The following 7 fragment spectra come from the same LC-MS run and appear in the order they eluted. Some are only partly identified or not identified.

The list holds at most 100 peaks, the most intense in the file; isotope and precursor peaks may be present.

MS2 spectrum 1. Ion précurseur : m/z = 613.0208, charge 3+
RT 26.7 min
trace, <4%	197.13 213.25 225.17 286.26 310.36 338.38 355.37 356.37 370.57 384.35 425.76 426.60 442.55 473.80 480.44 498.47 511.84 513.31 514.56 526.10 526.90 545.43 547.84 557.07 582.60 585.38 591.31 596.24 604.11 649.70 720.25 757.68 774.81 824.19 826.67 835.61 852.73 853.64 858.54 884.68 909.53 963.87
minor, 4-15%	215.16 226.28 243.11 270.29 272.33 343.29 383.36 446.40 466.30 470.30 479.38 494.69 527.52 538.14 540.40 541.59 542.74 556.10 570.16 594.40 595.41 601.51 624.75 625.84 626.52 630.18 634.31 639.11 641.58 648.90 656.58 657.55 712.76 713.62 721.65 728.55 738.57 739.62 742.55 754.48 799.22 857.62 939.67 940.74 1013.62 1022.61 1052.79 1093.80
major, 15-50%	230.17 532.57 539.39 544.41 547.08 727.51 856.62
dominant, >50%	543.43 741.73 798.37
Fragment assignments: 355.37 (b3), 446.40 (y4), 532.57 (y10-H2O++), 541.59 (y10++), 543.43 (y5), 544.41 (y5 iso1), 547.08 (b10-H2O++), 556.10 (b10++), 639.11 (b12-H2O++), 641.58 (b6), 656.58 (y6), 657.55 (y6 iso1), 727.51 (y7), 728.55 (y7 iso1), 738.57 (b7-H2O), 741.73 (y14++), 798.37 (y15++), 856.62 (y8), 857.62 (y8 iso1)
Best hit: QLIGKTN[Deamidated]PKEALPGTIR
Certainty: likely, 70%
Could also be: Q[Deamidated]LIGKTNPKEALPGTIR, unlikely, 15%; anything else, unlikely, 15%
Positional isomers that this scan does not fully resolve.

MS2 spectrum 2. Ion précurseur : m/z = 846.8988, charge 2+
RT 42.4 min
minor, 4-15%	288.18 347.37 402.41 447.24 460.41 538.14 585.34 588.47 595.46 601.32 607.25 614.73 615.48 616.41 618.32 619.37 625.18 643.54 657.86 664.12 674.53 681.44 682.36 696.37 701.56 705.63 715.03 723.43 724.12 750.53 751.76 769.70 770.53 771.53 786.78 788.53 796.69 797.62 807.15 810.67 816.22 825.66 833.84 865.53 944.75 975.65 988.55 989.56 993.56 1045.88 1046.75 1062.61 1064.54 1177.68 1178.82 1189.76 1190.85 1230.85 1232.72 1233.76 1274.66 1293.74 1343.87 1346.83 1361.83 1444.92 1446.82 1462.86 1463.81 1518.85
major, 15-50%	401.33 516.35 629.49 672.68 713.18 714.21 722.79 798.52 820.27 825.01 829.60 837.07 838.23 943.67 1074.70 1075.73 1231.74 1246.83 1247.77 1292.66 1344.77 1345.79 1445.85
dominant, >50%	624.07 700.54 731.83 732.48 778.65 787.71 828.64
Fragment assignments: 288.18 (y2), 401.33 (y3), 402.41 (y3 iso1), 447.24 (b4), 516.35 (y4), 538.14 (y9++), 595.46 (y10++), 601.32 (b6-H2O), 619.37 (b6), 624.07 (y11++), 629.49 (y5), 681.44 (y12++), 700.54 (y6), 701.56 (y6 iso1), 731.83 (y13++), 796.69 (y14++), 810.67 (y7-H2O), 828.64 (y7), 829.60 (y7 iso1), 838.23 (parent-H2O++), 943.67 (y8), 944.75 (y8 iso1), 993.56 (b9), 1064.54 (b10), 1074.70 (y9), 1075.73 (y9 iso1), 1177.68 (b11), 1178.82 (b11 iso1), 1189.76 (y10), 1190.85 (y10 iso1), 1246.83 (y11), 1247.77 (y11 iso1), 1274.66 (b12-H2O), 1292.66 (b12), 1293.74 (b12 iso1), 1344.77 (y12-NH3), 1345.79 (y12-NH3 iso1), 1361.83 (y12), 1444.92 (y13-H2O), 1445.85 (y13-NH3), 1446.82 (y13-NH3 iso1), 1462.86 (y13), 1463.81 (y13 iso1), 1518.85 (b14)
Best hit: TETDGDMDKAIDLLR
Certainty: probable, 90%

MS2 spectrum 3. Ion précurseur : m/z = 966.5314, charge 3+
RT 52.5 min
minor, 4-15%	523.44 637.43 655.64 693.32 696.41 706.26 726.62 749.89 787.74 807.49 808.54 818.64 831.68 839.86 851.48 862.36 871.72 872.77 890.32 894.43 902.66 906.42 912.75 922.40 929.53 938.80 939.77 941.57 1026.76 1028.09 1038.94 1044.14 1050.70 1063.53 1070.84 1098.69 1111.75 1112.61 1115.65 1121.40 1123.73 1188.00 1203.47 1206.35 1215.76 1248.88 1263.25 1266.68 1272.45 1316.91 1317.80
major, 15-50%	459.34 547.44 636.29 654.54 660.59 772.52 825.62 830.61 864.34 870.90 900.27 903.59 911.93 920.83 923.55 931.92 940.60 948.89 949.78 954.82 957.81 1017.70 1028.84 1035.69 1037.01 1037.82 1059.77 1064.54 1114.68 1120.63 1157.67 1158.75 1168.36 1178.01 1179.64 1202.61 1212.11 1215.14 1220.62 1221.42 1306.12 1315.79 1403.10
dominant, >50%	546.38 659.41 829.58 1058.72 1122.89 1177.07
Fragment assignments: 459.34 (y4), 546.38 (y5), 547.44 (y5 iso1), 654.54 (b6), 655.64 (b6 iso1), 659.41 (y6), 660.59 (y6 iso1), 772.52 (y7), 807.49 (b8-H2O), 825.62 (b8), 829.58 (y8), 830.61 (y8 iso1), 903.59 (y17++), 920.83 (b18++), 940.60 (y9-NH3), 957.81 (y9), 1017.70 (b10-H2O), 1035.69 (b10), 1037.01 (y20++), 1058.72 (y10), 1059.77 (y10 iso1), 1063.53 (b21++), 1122.89 (y22++), 1157.67 (y11), 1158.75 (y11 iso1), 1177.07 (b23++), 1215.14 (y24++), 1220.62 (b24++ or b12), 1248.88 (b25++), 1315.79 (y13), 1316.91 (y13 iso1)
Best hit: EKVIAIGNPLGQQFSGTVTQGIISGLNR
Certainty: confident, 99%

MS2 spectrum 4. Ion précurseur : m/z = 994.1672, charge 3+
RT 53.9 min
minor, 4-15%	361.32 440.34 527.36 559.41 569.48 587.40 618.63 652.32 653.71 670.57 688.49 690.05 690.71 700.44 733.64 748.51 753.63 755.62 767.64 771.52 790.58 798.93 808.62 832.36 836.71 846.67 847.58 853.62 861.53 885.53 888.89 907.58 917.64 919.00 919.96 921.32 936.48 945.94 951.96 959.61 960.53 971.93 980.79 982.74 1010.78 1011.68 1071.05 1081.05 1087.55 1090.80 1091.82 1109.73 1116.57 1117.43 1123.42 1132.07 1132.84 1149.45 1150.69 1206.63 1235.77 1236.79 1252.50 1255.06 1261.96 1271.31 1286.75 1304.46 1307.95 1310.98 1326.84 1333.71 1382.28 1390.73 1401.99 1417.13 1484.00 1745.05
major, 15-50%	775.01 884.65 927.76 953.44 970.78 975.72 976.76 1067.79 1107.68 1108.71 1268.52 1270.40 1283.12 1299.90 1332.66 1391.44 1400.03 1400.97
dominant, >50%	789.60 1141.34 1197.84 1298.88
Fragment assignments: 440.34 (y9++), 587.40 (b6), 700.44 (b7), 775.01 (y16++), 798.93 (y23+++), 808.62 (y8), 832.36 (y17++), 847.58 (b8), 884.65 (y26+++), 888.89 (y18++), 927.76 (y27+++), 936.48 (y10), 953.44 (y19++), 970.78 (y28+++), 1067.79 (y21++), 1087.55 (b21++), 1108.71 (y12), 1109.73 (y12 iso1), 1141.34 (y22++), 1197.84 (y23++), 1236.79 (y13), 1283.12 (y25++), 1310.98 (b26++), 1390.73 (y27++), 1745.05 (b16)
Best hit: AEESGIIFIDEIDKIAKN[Deamidated]GGASSSADVSR
Certainty: probable, 95%

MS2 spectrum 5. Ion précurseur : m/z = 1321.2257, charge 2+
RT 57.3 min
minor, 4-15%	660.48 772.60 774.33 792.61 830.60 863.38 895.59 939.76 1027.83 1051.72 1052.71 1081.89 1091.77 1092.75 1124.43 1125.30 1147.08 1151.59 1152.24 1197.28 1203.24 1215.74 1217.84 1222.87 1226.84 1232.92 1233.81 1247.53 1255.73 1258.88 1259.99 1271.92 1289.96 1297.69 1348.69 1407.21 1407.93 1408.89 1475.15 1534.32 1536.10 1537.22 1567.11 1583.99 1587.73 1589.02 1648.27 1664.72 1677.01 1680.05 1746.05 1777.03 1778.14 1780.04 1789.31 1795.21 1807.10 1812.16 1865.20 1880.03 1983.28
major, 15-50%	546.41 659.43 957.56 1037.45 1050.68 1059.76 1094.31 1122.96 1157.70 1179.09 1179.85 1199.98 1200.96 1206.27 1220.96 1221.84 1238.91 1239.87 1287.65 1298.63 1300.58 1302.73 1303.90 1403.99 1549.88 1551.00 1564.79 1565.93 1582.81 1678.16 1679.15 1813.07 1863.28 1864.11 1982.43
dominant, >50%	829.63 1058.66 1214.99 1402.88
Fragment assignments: 546.41 (y5), 659.43 (y6), 660.48 (y6 iso1), 772.60 (y7), 829.63 (y8), 830.60 (y8 iso1), 957.56 (y9), 1037.45 (y20++), 1058.66 (y10), 1059.76 (y10 iso1), 1157.70 (y11), 1179.85 (y23++), 1214.99 (y24++), 1258.88 (y12), 1271.92 (y25++), 1402.88 (y14), 1403.99 (y14 iso1), 1549.88 (y15), 1551.00 (y15 iso1), 1807.10 (y17), 1864.11 (y18), 1865.20 (y18 iso1)
Best hit: VIAIGNPLGQ[Deamidated]QFSGTVTQGIISGLNR
Certainty: unlikely, 35%
Could also be: VIAIGNPLGQQFSGTVTQGIISGLNR picked at isotope +1, unlikely, 30%; VIAIGNPLGQQ[Deamidated]FSGTVTQGIISGLNR, unlikely, 25%

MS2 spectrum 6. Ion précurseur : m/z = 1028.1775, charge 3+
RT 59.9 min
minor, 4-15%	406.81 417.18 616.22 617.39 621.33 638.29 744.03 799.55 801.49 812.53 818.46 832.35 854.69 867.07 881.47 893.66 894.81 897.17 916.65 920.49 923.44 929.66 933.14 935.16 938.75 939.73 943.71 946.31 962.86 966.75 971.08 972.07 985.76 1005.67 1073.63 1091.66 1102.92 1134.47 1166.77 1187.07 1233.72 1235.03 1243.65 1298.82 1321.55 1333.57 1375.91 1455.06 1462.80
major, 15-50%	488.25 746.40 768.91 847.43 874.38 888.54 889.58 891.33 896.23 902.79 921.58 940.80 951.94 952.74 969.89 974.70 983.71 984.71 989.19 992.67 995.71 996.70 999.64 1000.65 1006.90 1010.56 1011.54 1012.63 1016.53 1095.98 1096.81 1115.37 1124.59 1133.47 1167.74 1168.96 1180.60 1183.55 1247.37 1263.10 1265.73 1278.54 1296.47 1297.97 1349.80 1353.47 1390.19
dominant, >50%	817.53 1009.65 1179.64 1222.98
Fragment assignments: 417.18 (y3), 488.25 (y4), 617.39 (y5), 621.33 (b6-NH3), 638.29 (b6), 746.40 (y6), 817.53 (y7), 818.46 (y7 iso1), 867.07 (b17++), 874.38 (b9-NH3), 888.54 (y8), 889.58 (y8 iso1), 891.33 (b9), 902.79 (b18++ or y25+++), 938.75 (y17++), 951.94 (b19++), 1016.53 (y9), 1091.66 (b11), 1168.96 (b23++), 1179.64 (y10), 1180.60 (y10 iso1), 1222.98 (y23++), 1278.54 (y11), 1296.47 (y24++), 1297.97 (b25++), 1349.80 (y12), 1353.47 (y25++), 1462.80 (y13)
Best hit: AAAYNM[Oxidation]PGVTVDGKDILAVYQAAEEAIER picked at isotope +1
Certainty: likely, 75%
Could also be: anything else, unlikely, 25%

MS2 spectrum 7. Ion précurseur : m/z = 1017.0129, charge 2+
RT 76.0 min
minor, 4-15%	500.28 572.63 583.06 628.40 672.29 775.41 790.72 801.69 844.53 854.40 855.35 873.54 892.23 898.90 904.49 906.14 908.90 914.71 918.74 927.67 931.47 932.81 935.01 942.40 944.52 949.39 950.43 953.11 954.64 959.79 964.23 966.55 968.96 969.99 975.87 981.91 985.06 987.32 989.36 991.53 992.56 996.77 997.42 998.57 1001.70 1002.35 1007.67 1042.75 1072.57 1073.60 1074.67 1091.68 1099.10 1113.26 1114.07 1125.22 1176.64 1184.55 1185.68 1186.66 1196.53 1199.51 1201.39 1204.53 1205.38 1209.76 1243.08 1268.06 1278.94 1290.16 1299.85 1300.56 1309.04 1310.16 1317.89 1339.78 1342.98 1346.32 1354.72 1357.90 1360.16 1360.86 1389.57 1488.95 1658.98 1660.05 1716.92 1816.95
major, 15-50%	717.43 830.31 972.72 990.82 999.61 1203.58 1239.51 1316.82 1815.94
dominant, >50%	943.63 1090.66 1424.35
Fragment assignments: 717.43 (y7), 943.63 (y9), 944.52 (y9 iso1), 991.53 (b9), 1042.75 (y10), 1072.57 (b10-H2O), 1073.60 (b10-NH3), 1090.66 (b10), 1091.68 (b10 iso1), 1185.68 (b11-H2O), 1203.58 (b11), 1204.53 (b11 iso1), 1299.85 (b12-NH3), 1316.82 (b12), 1317.89 (b12 iso1), 1339.78 (y13-H2O), 1357.90 (y13), 1488.95 (b14), 1658.98 (y16), 1660.05 (y16 iso1), 1716.92 (b16), 1815.94 (b17), 1816.95 (b17 iso1)
Best hit: NFIGDEPFAVLLGDDIVQA
Certainty: confident, 99%

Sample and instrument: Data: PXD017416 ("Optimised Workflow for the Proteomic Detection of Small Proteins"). The origin of the sample is Bacillus subtilis subsp. subtilis str. 168. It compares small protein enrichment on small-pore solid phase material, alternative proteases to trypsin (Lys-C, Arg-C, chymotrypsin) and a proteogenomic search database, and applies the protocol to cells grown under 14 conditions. Sample conditions: strain: 168 trp+; material: cells (intracellular proteins); extract: Arg-C digest; method: LTQ Orbitrap Elite, CID. The peptides result from digestion with trypsin. The spectra were recorded with CID fragmentation. Fragment m/z values are accurate only to about 0.5.